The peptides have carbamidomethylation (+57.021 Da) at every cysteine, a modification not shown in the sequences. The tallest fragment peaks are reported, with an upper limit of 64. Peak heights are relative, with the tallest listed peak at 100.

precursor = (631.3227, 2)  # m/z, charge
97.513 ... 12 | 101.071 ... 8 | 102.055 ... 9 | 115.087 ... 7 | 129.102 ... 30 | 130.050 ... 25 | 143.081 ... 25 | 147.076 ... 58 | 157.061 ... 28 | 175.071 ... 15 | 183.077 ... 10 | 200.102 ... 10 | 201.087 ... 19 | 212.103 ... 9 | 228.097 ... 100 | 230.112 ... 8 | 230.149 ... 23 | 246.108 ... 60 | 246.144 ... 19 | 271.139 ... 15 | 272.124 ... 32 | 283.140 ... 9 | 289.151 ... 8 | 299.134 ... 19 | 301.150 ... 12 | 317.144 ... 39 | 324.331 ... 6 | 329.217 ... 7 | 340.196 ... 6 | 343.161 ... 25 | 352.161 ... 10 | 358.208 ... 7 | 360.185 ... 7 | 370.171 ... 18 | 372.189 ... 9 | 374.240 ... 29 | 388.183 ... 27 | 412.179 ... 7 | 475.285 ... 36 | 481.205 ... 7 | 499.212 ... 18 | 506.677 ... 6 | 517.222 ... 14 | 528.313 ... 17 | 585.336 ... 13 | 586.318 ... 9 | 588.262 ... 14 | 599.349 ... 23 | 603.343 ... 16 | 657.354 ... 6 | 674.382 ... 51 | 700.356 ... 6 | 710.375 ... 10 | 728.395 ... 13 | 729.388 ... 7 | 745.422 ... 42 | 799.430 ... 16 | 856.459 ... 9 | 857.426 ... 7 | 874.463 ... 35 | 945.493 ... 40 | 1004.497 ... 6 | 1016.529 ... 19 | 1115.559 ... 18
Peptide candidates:
1) SSAAAEAAQTKVQ: 99%
Elemental formula: C51H88N16O21
Theoretical neutral mass: 1260.6310 Da
Explained intensity: 87%
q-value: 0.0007
Neutral mass: 1260.631 Da
Stretches of unproven order: none
Peak assignments:
ion	m/z
immonium Q	101.071
immonium E	102.055
internal-AA-28	115.087
y1-17	130.050
internal-AA	143.081
y1	147.076
b2-18	157.061
b2	175.071
internal-AE-18	183.077
internal-AQ	200.102
internal-AE	201.087
internal-QT-18	212.103
b3-18	228.097
internal-QT	230.112
internal-TK	230.149
b3	246.108
y2	246.144
internal-AAQ	271.139
internal-AAE	272.124
internal-AQT-18	283.140
a4	289.151
b4-18	299.134
internal-AQT	301.150
b4	317.144
internal-TKV	329.217
internal-QTK-18	340.196
internal-AAAE	343.161
internal-QTK	358.208
a5	360.185
b5-18	370.171
internal-AAQT	372.189
y3	374.240
b5	388.183
y4	475.285
b6-18	499.212
b6	517.222
y5-18	585.336
y5-17	586.318
b7	588.262
y5	603.343
y6-17	657.354
y6	674.382
y7-17	728.395
y7	745.422
y8-18	856.459
y8-17	857.426
y8	874.463
y9	945.493
y10	1016.529
b12	1115.559

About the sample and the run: Species in the dataset: Leishmania tarentolae and Trypanosoma cruzi cruzi. The proteins were cleaved with trypsin. Instrument | Q Exactive.